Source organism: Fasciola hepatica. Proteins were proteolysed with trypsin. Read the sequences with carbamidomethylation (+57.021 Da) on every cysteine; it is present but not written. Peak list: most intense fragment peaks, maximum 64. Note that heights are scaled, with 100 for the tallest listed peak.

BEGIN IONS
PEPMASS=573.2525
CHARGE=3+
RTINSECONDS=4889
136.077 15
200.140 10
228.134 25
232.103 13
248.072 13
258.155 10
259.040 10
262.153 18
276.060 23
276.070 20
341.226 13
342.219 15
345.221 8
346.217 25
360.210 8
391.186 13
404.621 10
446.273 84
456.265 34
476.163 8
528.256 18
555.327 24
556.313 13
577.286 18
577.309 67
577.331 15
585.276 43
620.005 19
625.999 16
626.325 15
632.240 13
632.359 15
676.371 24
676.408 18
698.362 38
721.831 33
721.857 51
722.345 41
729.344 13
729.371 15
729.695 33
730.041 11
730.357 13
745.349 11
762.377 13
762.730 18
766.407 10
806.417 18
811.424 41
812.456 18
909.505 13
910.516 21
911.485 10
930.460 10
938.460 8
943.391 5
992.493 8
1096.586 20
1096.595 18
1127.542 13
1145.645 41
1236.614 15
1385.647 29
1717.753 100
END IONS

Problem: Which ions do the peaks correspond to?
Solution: y_3 +SER 391.186, y_4 +H 528.256, y_5 +G 585.276, y_6 +L 698.362, y_8 +VI 910.516, y_9 +W 1096.586, y_11 +CE 1385.647, y_12++ +G 721.857, b_2 +DC 276.070, a_2 248.072, precursor 1717.753

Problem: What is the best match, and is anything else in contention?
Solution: DCGCEWVILGHSER
How sure: 0.99

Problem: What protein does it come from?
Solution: Triosephosphate isomerase (S4UI50), residues 86 to 99; the same sequence is also encoded elsewhere (other genes: 1).